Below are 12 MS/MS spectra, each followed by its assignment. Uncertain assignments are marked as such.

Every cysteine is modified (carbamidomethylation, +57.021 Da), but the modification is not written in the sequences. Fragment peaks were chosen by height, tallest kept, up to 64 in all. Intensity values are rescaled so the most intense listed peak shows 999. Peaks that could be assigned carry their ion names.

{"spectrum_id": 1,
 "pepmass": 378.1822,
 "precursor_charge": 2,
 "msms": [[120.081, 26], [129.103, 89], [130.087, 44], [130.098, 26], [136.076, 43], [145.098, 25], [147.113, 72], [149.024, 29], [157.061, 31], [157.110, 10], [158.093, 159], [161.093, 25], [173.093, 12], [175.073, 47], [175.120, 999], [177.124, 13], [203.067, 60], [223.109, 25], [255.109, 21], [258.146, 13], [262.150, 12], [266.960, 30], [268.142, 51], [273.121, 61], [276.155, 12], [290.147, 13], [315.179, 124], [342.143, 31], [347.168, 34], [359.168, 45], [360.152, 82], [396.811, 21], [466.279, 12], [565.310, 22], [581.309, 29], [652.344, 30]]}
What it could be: not identified

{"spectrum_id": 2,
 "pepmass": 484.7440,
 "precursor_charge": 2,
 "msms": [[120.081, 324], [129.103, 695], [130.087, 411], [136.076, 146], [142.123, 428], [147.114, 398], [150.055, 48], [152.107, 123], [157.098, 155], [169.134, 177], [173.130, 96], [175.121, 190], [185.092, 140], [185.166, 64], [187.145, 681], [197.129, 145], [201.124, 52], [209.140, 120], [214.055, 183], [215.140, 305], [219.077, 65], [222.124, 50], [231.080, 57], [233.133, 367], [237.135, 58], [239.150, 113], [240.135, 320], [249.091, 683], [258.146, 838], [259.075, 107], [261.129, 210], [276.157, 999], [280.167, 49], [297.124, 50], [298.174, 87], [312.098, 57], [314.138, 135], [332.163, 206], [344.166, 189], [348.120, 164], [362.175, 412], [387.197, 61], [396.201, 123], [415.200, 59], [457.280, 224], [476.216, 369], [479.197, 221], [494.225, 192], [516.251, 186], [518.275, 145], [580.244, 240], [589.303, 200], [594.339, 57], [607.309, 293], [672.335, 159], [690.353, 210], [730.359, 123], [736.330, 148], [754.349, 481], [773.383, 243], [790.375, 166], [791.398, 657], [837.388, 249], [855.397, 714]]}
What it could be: none found

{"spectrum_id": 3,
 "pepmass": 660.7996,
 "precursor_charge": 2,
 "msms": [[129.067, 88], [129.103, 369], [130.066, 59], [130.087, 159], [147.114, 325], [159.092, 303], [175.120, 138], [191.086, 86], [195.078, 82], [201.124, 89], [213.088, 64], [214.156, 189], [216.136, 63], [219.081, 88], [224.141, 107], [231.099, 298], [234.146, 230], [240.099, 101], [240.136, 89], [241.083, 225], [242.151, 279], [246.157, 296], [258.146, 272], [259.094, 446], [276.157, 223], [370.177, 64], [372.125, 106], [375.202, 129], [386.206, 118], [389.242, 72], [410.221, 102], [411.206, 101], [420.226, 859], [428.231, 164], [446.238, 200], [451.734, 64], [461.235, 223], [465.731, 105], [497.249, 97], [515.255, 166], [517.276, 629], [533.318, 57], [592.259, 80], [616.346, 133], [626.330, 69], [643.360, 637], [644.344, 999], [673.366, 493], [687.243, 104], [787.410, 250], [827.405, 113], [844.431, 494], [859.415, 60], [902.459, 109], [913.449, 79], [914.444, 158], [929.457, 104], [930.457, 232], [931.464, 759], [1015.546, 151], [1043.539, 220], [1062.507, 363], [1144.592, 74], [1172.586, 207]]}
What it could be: unassigned

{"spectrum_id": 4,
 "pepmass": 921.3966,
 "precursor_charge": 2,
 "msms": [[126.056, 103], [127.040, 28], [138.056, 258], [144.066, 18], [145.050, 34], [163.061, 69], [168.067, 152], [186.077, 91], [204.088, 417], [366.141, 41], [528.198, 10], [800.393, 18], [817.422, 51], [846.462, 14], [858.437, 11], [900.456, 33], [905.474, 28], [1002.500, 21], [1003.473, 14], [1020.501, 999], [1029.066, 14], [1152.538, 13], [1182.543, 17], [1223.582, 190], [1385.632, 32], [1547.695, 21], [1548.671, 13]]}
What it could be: not identified

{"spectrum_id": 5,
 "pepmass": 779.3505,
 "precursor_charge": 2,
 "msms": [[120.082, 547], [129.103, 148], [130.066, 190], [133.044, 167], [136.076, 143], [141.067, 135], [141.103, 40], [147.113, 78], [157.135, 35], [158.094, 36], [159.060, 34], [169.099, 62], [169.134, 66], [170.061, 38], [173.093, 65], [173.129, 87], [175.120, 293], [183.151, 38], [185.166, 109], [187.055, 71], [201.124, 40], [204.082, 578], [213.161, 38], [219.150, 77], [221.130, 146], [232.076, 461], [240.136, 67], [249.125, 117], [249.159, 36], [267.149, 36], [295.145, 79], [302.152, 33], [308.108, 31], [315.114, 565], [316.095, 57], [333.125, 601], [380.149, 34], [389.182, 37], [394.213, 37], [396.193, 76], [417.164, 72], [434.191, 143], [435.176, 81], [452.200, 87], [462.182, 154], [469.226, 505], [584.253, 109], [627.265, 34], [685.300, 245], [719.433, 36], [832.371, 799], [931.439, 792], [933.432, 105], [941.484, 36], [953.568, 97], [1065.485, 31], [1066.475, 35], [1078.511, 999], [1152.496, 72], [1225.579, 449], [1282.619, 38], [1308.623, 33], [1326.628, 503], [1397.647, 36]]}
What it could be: no peptide assigned

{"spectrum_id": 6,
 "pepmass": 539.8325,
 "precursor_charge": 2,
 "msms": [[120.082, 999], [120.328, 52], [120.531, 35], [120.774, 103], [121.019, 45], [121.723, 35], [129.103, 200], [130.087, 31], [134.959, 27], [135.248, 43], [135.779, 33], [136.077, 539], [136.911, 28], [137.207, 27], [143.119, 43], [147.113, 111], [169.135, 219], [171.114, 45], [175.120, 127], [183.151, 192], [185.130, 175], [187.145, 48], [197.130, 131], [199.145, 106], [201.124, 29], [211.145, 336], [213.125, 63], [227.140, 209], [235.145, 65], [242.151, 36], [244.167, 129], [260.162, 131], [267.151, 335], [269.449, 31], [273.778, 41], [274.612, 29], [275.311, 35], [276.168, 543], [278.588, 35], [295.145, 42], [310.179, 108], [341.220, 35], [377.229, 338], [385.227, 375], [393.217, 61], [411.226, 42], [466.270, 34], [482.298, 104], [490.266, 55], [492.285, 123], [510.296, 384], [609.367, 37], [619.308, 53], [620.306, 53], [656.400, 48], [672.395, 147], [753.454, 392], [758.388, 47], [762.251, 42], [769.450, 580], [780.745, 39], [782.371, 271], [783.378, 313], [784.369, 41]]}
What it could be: no peptide assigned

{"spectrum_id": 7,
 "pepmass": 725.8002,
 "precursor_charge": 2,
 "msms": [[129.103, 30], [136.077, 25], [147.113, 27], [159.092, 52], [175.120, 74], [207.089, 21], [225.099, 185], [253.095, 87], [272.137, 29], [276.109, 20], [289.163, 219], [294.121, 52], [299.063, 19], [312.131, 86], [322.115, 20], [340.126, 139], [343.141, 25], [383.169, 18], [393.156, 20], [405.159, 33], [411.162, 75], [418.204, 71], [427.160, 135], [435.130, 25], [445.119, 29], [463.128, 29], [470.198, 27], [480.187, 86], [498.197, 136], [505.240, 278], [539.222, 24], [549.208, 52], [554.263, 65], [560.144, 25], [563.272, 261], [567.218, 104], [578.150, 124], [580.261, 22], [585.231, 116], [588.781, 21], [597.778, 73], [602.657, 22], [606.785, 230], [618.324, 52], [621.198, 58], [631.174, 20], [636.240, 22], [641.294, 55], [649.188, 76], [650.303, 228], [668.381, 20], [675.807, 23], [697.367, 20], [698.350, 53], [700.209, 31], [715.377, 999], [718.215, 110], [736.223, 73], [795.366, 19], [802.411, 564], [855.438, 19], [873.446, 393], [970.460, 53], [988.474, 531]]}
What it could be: unknown

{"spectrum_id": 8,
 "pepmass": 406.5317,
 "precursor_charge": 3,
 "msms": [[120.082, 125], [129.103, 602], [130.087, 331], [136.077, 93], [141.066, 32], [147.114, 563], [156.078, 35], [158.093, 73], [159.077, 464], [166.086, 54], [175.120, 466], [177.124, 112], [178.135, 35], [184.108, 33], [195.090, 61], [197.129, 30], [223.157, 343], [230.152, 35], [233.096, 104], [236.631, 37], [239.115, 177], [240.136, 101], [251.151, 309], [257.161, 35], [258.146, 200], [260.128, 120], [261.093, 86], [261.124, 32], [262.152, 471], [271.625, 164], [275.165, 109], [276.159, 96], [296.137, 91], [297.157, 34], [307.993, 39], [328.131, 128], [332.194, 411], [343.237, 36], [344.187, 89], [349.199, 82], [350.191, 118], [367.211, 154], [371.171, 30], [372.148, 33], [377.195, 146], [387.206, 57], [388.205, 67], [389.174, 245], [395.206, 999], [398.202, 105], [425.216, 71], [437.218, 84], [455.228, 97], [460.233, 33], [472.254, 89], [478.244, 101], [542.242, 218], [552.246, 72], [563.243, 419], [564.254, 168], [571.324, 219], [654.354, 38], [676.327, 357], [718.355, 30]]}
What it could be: no peptide assigned

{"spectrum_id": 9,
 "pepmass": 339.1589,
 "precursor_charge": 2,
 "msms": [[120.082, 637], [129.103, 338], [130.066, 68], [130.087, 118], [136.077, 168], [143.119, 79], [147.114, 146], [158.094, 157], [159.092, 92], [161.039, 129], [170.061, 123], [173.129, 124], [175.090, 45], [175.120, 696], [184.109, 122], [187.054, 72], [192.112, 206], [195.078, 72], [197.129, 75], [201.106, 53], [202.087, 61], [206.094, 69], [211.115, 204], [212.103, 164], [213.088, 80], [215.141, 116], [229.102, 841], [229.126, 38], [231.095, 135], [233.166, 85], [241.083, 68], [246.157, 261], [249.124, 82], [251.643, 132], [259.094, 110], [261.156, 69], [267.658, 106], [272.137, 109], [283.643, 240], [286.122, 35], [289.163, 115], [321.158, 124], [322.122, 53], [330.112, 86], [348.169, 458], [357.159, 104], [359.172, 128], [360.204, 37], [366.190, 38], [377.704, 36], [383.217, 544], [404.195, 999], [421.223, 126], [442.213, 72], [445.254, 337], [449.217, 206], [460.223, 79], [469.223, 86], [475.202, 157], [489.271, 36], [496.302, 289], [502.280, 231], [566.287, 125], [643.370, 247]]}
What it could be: none found

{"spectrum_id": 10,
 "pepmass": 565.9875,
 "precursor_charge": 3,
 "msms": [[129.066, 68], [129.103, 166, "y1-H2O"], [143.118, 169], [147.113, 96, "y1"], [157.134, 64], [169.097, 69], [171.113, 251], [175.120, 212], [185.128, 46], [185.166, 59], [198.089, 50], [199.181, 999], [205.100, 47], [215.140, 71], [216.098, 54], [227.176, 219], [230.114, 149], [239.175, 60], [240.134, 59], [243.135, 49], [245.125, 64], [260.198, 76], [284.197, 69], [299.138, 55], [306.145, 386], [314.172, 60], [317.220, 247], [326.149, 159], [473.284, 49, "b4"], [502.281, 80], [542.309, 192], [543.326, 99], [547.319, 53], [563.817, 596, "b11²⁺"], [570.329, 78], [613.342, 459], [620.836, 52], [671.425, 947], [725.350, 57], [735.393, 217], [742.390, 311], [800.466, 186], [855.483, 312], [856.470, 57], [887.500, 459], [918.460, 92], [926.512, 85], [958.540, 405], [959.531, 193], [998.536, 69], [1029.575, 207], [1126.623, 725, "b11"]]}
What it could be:
* TKSRPSLVDAALFYK | 55%

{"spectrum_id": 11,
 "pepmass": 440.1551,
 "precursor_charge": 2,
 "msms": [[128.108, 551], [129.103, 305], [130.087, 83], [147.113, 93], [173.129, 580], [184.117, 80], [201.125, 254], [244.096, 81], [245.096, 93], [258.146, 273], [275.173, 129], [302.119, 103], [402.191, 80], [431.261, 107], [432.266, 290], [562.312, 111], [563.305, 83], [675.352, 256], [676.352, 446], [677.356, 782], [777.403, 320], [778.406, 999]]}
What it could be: no reliable match

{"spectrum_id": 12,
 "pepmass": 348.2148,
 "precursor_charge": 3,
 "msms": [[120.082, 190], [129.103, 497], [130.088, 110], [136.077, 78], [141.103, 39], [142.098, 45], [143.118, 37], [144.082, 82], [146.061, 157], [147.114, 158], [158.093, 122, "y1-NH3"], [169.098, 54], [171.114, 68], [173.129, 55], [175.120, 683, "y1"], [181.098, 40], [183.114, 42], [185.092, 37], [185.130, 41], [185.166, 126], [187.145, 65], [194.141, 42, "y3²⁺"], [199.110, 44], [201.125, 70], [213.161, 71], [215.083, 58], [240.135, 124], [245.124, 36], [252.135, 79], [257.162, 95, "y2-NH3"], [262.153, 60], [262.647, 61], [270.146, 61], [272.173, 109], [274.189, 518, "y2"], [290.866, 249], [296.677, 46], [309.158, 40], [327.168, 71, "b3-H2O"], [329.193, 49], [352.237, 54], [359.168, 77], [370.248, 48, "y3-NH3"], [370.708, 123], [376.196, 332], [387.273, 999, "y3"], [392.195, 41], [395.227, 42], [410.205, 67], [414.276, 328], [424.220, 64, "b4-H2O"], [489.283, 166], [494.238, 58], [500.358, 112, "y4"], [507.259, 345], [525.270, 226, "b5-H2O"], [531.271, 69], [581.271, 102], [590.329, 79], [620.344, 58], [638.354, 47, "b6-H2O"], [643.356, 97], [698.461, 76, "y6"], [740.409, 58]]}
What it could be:
* ESKPTILVR | 90%
Calculated monoisotopic mass: 1041.6182 Da

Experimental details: The sample was sourced from Arabidopsis thaliana. Soluble proteins from ground 6 DAS seedlings in HEPES buffer, short SDS-PAGE, in-gel trypsin digestion; nanoLC on a 40 cm C18 column, 60 min gradient, Q Exactive HF DDA (top 30). Protein digestion was performed with trypsin.